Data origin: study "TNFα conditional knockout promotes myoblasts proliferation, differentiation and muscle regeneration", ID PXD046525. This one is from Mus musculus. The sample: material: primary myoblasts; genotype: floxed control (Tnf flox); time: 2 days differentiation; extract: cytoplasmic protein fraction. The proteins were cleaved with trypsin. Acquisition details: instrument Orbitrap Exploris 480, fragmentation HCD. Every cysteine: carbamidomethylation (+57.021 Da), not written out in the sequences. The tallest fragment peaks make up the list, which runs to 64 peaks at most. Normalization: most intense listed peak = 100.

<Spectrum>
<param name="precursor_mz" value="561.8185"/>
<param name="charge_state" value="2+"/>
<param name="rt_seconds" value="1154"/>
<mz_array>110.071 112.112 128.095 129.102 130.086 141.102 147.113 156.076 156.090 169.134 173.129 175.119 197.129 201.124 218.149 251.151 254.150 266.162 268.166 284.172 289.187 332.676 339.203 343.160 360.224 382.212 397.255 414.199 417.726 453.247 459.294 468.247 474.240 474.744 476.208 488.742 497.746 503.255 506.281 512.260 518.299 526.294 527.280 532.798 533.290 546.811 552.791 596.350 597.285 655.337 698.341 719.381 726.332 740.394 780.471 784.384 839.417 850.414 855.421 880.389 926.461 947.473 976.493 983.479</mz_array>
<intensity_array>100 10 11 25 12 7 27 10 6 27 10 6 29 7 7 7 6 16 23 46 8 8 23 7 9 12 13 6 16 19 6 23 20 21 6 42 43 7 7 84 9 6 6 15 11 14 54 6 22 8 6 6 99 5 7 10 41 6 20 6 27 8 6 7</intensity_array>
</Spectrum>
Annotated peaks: 147.11 [y1]; 218.15 [y2]; 289.19 [y3]; 360.22 [y4]; 459.29 [y5]; 596.35 [y6]; 780.47 [y8]; 343.16 [b4]; 414.20 [b5]; 527.28 [b6]; 332.68 [b7^2+]; 382.21 [b8^2+]; 417.73 [b9^2+]; 453.25 [b10^2+]; 129.10 [y1-H2O]; 130.09 [y1-NH3]; 201.12 [y2-NH3]; 110.07 [H immonium]
Top candidate: (+26)-TGASALHVAAAK
Posterior probability: 0.75
Neutral mass: 1121.622 Da